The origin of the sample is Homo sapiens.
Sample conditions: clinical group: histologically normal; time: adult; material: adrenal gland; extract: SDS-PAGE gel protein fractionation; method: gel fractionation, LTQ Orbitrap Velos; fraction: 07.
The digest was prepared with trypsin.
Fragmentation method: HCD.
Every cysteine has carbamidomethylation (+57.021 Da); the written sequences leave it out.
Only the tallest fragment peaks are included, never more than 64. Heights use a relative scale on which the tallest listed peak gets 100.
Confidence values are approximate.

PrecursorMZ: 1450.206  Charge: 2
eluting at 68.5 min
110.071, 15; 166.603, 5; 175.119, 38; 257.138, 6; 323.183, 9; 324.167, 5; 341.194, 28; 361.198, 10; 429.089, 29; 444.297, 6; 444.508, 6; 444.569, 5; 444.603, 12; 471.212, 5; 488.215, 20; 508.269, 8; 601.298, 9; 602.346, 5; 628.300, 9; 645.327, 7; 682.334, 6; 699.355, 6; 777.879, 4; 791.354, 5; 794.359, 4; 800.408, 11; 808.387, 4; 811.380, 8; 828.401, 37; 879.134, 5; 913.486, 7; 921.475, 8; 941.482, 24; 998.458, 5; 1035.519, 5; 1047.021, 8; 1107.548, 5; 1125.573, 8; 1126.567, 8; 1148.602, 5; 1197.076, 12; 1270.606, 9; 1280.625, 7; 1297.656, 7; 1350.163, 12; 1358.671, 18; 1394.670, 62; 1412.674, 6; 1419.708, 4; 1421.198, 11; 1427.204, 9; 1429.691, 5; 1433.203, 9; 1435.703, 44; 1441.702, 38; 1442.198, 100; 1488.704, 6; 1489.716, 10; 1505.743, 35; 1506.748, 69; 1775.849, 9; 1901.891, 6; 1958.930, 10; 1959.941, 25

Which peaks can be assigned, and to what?
175.119 is y1; 361.198 is y2; 508.269 is y3; 645.327 is y4; 808.387 is y5; 921.475 is y6; 1035.519 is y7; 1148.602 is y8; 1505.743 is y11; 1958.930 is y16; 341.194 is b3; 699.355 is b6; 828.401 is b7; 941.482 is b8; 1125.573 is b10; 1394.670 is b13; 628.300 is y4-NH3; 323.183 is b3-H2O; 324.167 is b3-NH3; 682.334 is b6-NH3; 811.380 is b7-NH3; 800.408 is a7; 913.486 is a8; 1441.702 is parent-NH3++; 471.212 is internal HFW; 488.215 is internal PFNE; 601.298 is internal PFNEI; 110.071 is imm(H); 1126.567 is b10 isotope; 1442.198 is parent-NH3++ isotope

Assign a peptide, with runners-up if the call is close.
SPRPFNEIPSPGDNGWLNLYHFWR
Assignment confidence: 0.99

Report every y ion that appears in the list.
y1, y2, y3, y4, y5, y6, y7, y8, y11 and y16.

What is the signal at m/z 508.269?
Peak at m/z 508.269, assigned y3: the last 3 residues (FWR), charge 1+.

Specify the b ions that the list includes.
b3, b6, b7, b8, b10 and b13.

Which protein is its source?
Cholesterol side-chain cleavage enzyme, mitochondrial (CYP11A1, P05108), residues 44 to 67.